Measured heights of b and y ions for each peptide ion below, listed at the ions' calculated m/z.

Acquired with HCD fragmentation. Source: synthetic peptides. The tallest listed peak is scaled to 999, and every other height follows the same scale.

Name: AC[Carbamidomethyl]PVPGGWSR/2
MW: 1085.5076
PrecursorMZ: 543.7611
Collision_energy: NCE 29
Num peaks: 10
175.119 28 y1+
232.075 317 b2+
329.128 36 b3+
330.167 241 y6++
428.227 41 y8++
508.243 29 y9++
562.273 32 y5+
659.326 839 y6+
758.394 29 y7+
855.447 999 y8+

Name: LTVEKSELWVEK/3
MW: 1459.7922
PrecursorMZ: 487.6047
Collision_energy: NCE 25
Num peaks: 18
147.113 36 y1+
215.139 201 b2+
276.155 38 y2+
281.155 7 y4++
337.697 7 y5++
375.224 38 y3+
509.782 133 y8++
561.303 78 y4+
574.303 147 y9++
623.838 999 y10++
658.377 5 b6+
674.361 945 y11++
787.420 28 b7+
803.430 18 y6+
890.462 113 y7+
900.504 17 b8+
1018.557 56 y8+
1147.599 27 y9+

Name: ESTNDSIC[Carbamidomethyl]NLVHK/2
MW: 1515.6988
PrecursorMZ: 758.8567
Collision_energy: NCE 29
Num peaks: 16
147.113 372 y1+
217.082 213 b2+
284.172 920 y2+
318.130 396 b3+
383.240 283 y3+
496.324 87 y4+
600.296 85 y10++
610.367 110 y5+
650.819 464 y11++
694.335 222 y12++
770.398 999 y6+
883.482 387 y7+
970.514 611 y8+
1085.541 537 y9+
1199.584 370 y10+
1300.631 89 y11+

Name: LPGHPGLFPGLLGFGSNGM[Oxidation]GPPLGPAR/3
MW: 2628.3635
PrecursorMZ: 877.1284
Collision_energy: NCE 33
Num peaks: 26
172.108 99 y3++
175.119 406 y1+
211.144 440 b2+
268.166 413 b3+
343.209 326 y3+
354.214 330 y7++
400.230 985 y4+
405.224 250 b4+
487.266 214 b10++
513.314 129 y5+
543.808 269 b11++
610.367 444 y6+
672.383 190 b7+
707.420 531 y7+
764.441 999 y8+
774.422 188 b16++
819.451 480 b8+
911.477 179 y9+
968.498 430 y10+
973.525 463 b10+
1082.541 184 y11+
1086.609 636 b11+
1199.693 343 b12+
1226.595 289 y13+
1256.715 337 b13+
1430.685 221 y15+

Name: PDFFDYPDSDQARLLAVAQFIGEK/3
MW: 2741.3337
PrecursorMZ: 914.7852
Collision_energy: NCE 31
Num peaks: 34
147.113 131 y1+
213.087 999 b2+
276.155 59 y2+
333.177 439 y3+
360.155 589 b3+
446.261 204 y4+
507.224 86 b4+
593.329 139 y5+
622.251 324 b5+
721.388 62 y6+
772.451 133 y14++
785.314 80 b6+
792.425 168 y7+
829.965 10 y15++
834.370 13 b14++
873.481 218 y16++
890.912 11 b15++
891.493 66 y8+
926.431 15 b16++
930.994 56 y17++
962.531 86 y9+
975.965 16 b17++
979.521 698 y18++
1011.484 18 b18++
1061.052 360 y19++
1075.615 37 y10+
1118.566 220 y20++
1188.699 19 y11+
1192.100 140 y21++
1265.634 97 y22++
1323.148 46 y23++
1415.837 18 y13+
1543.896 21 y14+
1958.034 13 y18+

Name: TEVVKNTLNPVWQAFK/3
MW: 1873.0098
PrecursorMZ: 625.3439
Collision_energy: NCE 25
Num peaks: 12
147.113 165 y1+
231.098 605 b2+
438.242 593 y7++
495.264 123 y8++
679.356 650 y5+
772.420 182 b7+
772.933 172 y13++
778.425 173 y6+
822.467 933 y14++
875.477 999 y7+
989.520 624 y8+
999.547 348 b9+

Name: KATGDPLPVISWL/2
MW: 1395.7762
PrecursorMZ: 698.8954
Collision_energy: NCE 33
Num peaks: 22
132.102 53 y1+
200.139 30 b2+
285.648 13 b6++
318.181 564 y2+
342.190 53 b7++
358.208 12 b4+
390.716 448 b8++
405.213 128 y3+
440.250 141 b9++
473.235 333 b5+
496.792 57 b10++
518.297 43 y4+
540.308 118 b11++
570.288 38 b6+
683.372 999 b7+
714.419 96 y6+
780.425 30 b8+
879.493 686 b9+
924.555 7 y8+
992.578 439 b10+
1079.609 496 b11+
1265.689 18 b12+

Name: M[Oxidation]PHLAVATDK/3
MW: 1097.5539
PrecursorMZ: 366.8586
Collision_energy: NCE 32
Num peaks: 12
147.113 739 y1+
248.123 50 b4++
262.140 779 y2+
363.187 846 y3+
382.154 567 b3+
434.225 999 y4+
476.267 57 y9++
495.238 186 b4+
533.293 295 y5+
566.276 213 b5+
604.330 132 y6+
717.414 49 y7+

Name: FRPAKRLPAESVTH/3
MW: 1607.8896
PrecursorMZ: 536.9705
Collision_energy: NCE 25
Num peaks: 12
156.077 836 y1+
257.124 216 y2+
304.177 83 b2+
378.735 50 b6++
435.277 44 b7++
443.225 39 y4+
583.843 61 b10++
627.359 68 b11++
643.305 28 y6+
653.367 255 y12++
676.893 421 b12++
727.417 999 b13++

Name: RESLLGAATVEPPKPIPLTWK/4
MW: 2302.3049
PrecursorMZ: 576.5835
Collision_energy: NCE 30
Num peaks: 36
147.113 70 y1+
286.151 16 b2+
300.179 61 b5++
322.692 57 y5++
328.690 87 b6++
333.192 103 y2+
364.208 103 b7++
373.183 85 b3+
392.909 18 y10+++
399.727 41 b8++
427.760 41 y7++
434.240 86 y3+
450.251 51 b9++
486.267 987 b4+
540.334 52 y9++
547.324 14 y4+
588.861 999 y10++
599.351 347 b5+
644.377 544 y5+
644.384 544 y18+++
653.382 157 y11++
656.373 708 b6+
702.916 209 y12++
727.410 420 b7+
753.440 508 y13++
788.958 385 y14++
798.447 147 b8+
824.477 69 y15++
852.988 257 y16++
854.513 180 y7+
899.495 38 b9+
982.608 12 y8+
1079.661 51 y9+
1127.605 10 b11+
1176.714 150 y10+
1305.757 19 y11+